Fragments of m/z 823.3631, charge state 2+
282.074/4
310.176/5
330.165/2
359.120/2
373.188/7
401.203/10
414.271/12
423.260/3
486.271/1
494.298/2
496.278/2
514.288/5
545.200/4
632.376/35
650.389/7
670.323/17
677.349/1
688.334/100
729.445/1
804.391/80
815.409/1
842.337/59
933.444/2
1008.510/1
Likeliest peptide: none found

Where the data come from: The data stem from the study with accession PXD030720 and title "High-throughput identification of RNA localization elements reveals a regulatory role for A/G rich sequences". The biological material was derived from Mus musculus. Conditions of this sample: material: RNA pull-down eluate from differentiated neuronal cell lysate; extract: desthiobiotinylated RNA affinity purification. The digest was prepared with trypsin. Data were collected on Q Exactive HF. These are deconvoluted peaks, so an ion of higher charge, the precursor included, can appear at its 1+ m/z.